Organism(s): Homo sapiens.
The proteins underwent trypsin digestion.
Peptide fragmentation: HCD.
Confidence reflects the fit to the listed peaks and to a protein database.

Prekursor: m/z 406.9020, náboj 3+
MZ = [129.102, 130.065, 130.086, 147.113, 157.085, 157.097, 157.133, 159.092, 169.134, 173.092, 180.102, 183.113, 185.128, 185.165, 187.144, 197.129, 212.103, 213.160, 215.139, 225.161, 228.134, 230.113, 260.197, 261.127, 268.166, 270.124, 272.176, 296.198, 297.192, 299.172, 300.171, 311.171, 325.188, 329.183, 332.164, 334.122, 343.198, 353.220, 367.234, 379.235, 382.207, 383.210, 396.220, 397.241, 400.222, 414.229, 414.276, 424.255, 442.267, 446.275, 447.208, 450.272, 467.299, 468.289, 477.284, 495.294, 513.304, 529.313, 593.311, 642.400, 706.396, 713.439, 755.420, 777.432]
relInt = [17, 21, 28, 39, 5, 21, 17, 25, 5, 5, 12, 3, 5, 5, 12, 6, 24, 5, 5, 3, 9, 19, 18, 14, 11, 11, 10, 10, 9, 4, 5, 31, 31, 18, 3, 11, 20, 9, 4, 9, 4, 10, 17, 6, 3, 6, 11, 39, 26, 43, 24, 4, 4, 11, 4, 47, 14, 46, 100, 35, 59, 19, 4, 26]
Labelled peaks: 129.102 a2, 130.086 y1-17, 147.113 y1, 157.097 b2, 157.133 internal LA-28, 159.092 immonium W, 173.092 internal AT, 185.128 internal LA, 187.144 internal TL-28, 197.129 internal TL-18, 212.103 internal GAT-18, 215.139 internal TL, 228.134 b3, 230.113 internal GAT, 260.197 y2, 261.127 internal LM(ox), 272.176 internal WL-28, 300.171 internal WL, 311.171 b4-18, 329.183 b4, 332.164 internal ALM(ox), 334.122 internal M(ox)W, 343.198 internal GATL, 424.255 b5-18, 442.267 b5, 446.275 y3, 447.208 internal LM(ox)W, 495.294 b6-18, 513.304 b6, 529.313 y4-64, 593.311 y4, 642.400 y5-64, 706.396 y5, 713.439 y6-64, 777.432 y6
First choice: VGATLALM(ox)WLK
Confidence: secure, 99%
Next best: none
Elemental formula: C57H95N13O14S | Monoisotopic mass: 1217.6842 Da | Measured neutral mass: 1217.684 Da